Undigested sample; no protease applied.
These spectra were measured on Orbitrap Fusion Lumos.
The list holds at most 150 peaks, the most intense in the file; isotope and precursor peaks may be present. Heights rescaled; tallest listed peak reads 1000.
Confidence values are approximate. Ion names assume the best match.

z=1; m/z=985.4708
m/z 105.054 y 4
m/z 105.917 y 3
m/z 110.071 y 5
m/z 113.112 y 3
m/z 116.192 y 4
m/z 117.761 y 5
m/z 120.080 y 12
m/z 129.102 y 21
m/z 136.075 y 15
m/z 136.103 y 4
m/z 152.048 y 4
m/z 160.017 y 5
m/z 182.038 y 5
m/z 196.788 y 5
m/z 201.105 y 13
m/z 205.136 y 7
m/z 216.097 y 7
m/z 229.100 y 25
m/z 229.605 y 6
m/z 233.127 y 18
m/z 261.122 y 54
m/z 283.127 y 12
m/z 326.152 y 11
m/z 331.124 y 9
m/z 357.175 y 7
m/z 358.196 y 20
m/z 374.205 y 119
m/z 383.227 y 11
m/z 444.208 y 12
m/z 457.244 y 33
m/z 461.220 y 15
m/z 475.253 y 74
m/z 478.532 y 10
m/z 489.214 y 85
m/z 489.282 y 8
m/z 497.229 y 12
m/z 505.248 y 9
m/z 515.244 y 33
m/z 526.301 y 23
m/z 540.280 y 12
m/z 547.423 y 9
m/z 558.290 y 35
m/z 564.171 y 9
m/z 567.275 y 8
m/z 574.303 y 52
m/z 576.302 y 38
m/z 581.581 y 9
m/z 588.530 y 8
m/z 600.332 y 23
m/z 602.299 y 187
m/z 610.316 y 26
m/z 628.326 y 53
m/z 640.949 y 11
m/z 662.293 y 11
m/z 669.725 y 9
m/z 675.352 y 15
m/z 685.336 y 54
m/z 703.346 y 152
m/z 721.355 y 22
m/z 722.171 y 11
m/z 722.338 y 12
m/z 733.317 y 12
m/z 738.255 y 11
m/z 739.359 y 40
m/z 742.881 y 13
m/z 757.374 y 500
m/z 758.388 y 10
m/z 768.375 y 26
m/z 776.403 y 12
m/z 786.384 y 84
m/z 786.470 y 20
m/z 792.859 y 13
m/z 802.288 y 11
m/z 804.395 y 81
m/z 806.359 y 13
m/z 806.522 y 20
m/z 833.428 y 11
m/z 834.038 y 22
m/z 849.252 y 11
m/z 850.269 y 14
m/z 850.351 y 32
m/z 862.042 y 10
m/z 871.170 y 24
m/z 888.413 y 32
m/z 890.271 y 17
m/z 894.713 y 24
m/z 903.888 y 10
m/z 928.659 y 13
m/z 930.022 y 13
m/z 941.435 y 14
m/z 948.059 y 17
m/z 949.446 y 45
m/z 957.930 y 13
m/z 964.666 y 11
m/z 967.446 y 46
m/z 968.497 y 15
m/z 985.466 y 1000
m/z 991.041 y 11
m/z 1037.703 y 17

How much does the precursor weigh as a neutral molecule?
984.464 Da. Working: subtract the proton mass 1.00728 from the m/z, then multiply by 1.

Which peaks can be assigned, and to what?
283.127 y2 +TY, 757.374 y6, 888.413 y7 +M, 229.100 b2 +PM, 326.152 b3 +P, 489.214 b4 +Y, 602.299 b5 +L, 703.346 b6 +T, 804.395 b7 +T, 739.359 y6-H2O, 685.336 b6-H2O, 786.384 b7-H2O, 201.105 a2, 461.220 a4, 574.303 a5, 675.352 a6, 776.403 a7, 985.466 parent, 233.127 int. PY-CO, 261.122 int. PY, 374.205 int. PYL, 475.253 int. PYLT, 505.248 int. MPYL, 576.302 int. PYLTT, 136.075 Imm-Y

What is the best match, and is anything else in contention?
PMPYLTTY
Confidence: confident
Runners-up: -

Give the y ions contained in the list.
y2, y6 and y7.

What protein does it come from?
YTH domain-containing family protein 3 (YTHDF3, Q7Z739, Homo sapiens), residues 83 to 90.